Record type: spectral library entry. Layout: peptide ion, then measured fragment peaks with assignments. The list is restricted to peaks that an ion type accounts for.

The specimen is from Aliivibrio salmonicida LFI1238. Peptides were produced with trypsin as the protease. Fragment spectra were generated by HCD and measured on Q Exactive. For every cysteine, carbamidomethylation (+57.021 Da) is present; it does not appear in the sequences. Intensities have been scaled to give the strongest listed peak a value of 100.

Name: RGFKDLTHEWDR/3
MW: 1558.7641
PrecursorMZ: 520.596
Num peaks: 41
110.0716 71 Imm-H
112.0872 9 Imm-R-17
120.0809 18 Imm-F
157.1084 10 y1-18
158.0924 9 y1-17
175.1189 99 y1
197.1033 7 b2-17
239.1136 19 internal TH
249.0982 7 internal HE-18
267.1086 16 internal HE
273.1190 8 y2-17
290.1458 12 y2
293.6583 20 b5-18(2+)
302.6638 17 b5(2+)
333.2032 8 a3
359.2059 7 b6(2+)
361.1984 11 b3
371.6667 89 y5(2+)
400.7242 7 b7-18(2+)
422.1908 21 y6(2+)
469.2539 14 b8-18(2+)
476.2251 65 y3
478.2591 29 b8(2+)
478.7319 14 y7(2+)
489.2932 13 b4
514.5919 20 p-18(3+)
514.9236 22 p-17(3+)
542.7800 18 b9(2+)
568.2146 7 internal HEWD
586.3098 6 b5-18
587.2556 10 y4-18
587.2963 8 b5-17
604.3200 77 b5
605.2673 100 y4
693.3331 9 b11(2+)
717.4039 11 b6
742.3260 61 y5
790.4564 11 a7
800.4406 16 b7-18
818.4518 9 b7
843.3735 21 y6
Probability correct: 0.99

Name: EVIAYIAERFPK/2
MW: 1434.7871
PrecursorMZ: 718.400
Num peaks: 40
102.0552 10 a1
120.0809 15 Imm-F
129.1023 23 y1-18
130.0863 7 y1-17
136.0756 33 Imm-Y
147.1127 12 y1
157.1335 9 internal IA-28
185.1283 12 internal IA
185.1648 8 internal VI-28
201.0871 4 internal AE
201.1232 92 a2
207.1126 7 internal AY-28
211.1075 22 b2-18
213.1595 5 internal VI
226.1547 7 y2-18
229.1181 100 b2
235.1076 9 internal AY
244.1652 26 y2
324.1914 29 b3-18
342.2019 30 b3
348.1912 13 internal IAY
357.1884 4 internal AER
391.2335 6 y3
395.2283 15 b4-18
413.2389 17 b4
430.7525 4 y7(2+)
470.2729 4 internal IAER
477.2343 5 internal YIAE
512.2845 7 y8(2+)
547.3347 14 y4
547.8030 10 y9(2+)
576.3025 5 b5
604.3450 11 y10(2+)
676.3772 13 y5
709.3944 4 p-18(2+)
747.4136 48 y6
860.4978 43 y7
1023.5615 37 y8
1094.5989 37 y9
1207.6836 10 y10
Probability correct: 0.99

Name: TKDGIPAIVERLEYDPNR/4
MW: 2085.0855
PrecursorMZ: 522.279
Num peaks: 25
158.0922 4 y1-17
173.0920 51 b3(2+)
175.1188 31 y1
230.1497 4 b2
282.1798 3 internal IPA
306.6707 4 b6(2+)
342.2037 4 internal IVE
345.1763 3 b3
368.2062 3 y3-18
369.1880 8 y3-17
386.2141 100 y3
414.2340 3 internal KDGI
487.2876 5 a5
515.2830 10 b5
524.6107 4 y13(3+)
524.9455 5 y13(3+) M+1
531.7698 4 y8(2+)
596.2916 10 y9(2+)
645.8245 25 y10(2+)
655.3774 5 a7
683.3715 13 b7
702.3670 18 y11(2+)
737.8853 14 y12(2+)
786.4131 4 y13(2+)
786.9161 4 y13(2+) M+1
Probability correct: 0.99

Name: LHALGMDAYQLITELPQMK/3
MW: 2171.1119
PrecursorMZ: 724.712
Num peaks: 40
157.1335 5 internal AL-28
185.1283 5 internal AL
197.1284 10 internal IT-18
199.1804 10 internal LI-28
203.1026 5 internal TE-28
214.1547 5 internal QL-28
215.1389 7 internal IT
226.1185 38 internal PQ
227.1751 6 internal LI
231.0974 9 internal TE
242.1501 6 internal QL
251.1500 18 b2
278.1530 14 y2
292.1289 14 internal YQ
322.1872 19 b3
326.1704 5 internal ITE-18
339.2023 8 internal LPQ
344.1814 8 internal ITE
357.1585 13 internal PQM
389.1845 6 y3-17
405.2010 4 b8(2+)
406.2111 6 y3
435.2710 6 b4
485.2529 4 y4-18
486.7337 4 b9(2+)
492.2932 5 b5
503.2646 100 y4
550.7639 5 b10(2+)
616.3483 21 y5
623.3325 5 b6
738.3595 12 b7
745.3895 13 y6
781.4001 5 a8
809.3969 50 b8
846.4380 47 y7
959.5227 24 y8
972.4600 17 b9
1072.6129 10 y9
1100.5201 28 b10
1213.6050 9 b11
Probability correct: 0.99

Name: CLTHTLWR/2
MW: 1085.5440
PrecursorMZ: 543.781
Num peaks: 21
86.0970 100 Imm-L/I
110.0716 64 Imm-H
112.0872 6 Imm-R-17
133.0430 8 a1
175.1190 38 y1
187.1439 7 internal LT-28
211.1189 5 internal TH-28
215.1390 4 internal LT
221.1035 5 internal TH-18
239.1140 18 internal TH
246.1270 38 a2
274.1223 6 b2
347.6929 4 y5-18(2+)
356.6982 5 y5(2+)
361.1983 4 y2
407.2226 5 y6(2+)
474.2822 4 y3
534.7727 5 p-18(2+)
575.3303 9 y4
712.3892 7 y5
813.4357 10 y6
Probability correct: 0.99